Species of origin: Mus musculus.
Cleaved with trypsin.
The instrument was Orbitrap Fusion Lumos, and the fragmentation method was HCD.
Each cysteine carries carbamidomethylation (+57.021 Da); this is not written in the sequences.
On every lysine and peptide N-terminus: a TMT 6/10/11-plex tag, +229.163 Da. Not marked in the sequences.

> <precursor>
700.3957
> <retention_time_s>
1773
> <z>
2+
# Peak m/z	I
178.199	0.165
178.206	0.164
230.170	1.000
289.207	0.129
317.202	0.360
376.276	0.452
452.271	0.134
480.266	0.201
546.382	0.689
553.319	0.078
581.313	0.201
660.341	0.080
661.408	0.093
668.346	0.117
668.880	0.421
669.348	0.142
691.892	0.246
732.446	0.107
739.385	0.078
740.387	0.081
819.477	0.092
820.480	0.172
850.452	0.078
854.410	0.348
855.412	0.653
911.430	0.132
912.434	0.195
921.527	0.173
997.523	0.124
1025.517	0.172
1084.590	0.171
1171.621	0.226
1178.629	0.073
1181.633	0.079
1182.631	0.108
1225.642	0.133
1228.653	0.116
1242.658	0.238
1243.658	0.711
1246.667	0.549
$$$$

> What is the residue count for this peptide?
The peptide has 8 residues.

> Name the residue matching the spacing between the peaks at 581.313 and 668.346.
The gap is 87.033, which matches serine (S), residue mass 87.032.

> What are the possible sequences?
SYTSDLQK, probability 95%

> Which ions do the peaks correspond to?
230.17 (intact tag), 376.28 (y1+), 317.20 (b1+), 581.31 (b3+), 480.27 (b2+), 452.27 (a2+), 289.21 (a1+), 668.35 (b4+), 732.45 (y4+), 819.48 (y5+), 553.32 (a3+)

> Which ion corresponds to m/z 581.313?
The annotation at m/z 581.313 is b3+, which stands for the first 3 residues (SYT), charge 1+.

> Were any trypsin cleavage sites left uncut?
No missed sites.